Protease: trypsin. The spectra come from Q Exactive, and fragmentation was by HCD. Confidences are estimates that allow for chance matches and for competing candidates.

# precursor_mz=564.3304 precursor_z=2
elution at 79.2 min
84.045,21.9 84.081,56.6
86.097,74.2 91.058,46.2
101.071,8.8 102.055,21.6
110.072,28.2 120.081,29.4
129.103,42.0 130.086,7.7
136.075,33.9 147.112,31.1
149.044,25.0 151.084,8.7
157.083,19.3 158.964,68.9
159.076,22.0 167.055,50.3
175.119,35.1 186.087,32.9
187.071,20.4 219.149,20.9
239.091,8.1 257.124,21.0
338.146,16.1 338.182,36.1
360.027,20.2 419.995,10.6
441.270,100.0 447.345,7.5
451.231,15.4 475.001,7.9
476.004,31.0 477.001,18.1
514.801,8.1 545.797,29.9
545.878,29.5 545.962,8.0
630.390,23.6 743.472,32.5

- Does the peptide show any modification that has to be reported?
  No, there is none to report.

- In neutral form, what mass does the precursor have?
  1126.646 Da; that is (m/z − 1.00728) times 2.

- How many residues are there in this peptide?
  Peptide length = 10 residues.

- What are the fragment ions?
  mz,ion
175.119,y1
630.390,y5
743.472,y6
186.087,b2
257.124,b3
84.045,imm Q-NH3
86.097,imm L/I
101.071,imm Q

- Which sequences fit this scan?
  ANAQIQILTR
ID confidence: 0.99

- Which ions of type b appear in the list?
  b2 and b3.

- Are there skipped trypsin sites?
  Zero.